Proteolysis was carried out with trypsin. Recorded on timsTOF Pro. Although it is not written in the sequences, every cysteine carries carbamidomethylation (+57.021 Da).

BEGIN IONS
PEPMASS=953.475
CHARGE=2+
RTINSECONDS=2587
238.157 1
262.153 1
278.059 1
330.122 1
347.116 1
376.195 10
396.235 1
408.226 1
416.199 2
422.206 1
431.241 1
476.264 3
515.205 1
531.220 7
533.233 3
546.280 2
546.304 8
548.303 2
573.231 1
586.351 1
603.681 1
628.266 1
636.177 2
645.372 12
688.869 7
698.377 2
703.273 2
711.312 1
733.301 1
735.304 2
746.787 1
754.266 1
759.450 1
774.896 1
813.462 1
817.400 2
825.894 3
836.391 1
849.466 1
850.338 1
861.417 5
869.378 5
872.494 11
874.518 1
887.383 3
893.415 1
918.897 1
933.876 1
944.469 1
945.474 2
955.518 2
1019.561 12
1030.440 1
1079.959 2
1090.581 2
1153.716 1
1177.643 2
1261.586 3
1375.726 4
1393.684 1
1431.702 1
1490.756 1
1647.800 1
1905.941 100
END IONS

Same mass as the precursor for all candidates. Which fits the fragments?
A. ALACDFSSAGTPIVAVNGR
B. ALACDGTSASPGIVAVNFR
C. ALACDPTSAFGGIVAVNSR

Answer: C
b and y ions matched to peaks: 6 for A, 6 for B and 18 for C.

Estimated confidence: near certain
Interpreted peaks: 262.153 (y2), 376.195 (y3), 546.304 (y5), 645.372 (y6), 872.494 (y9), 1019.561 (y10), 1090.581 (y11), 1177.643 (y12), 1375.726 (y14), 1490.756 (y15), 825.894 (y16++), 861.417 (y17++), 416.199 (b4), 531.220 (b5), 628.266 (b6), 887.383 (b9), 1261.586 (b13), 1431.702 (b15), 817.400 (y16-NH3++), 238.157 (b3-H2O), 711.312 (b7-H2O), 869.378 (b9-H2O), 944.469 (p-H2O++), 1905.941 (p)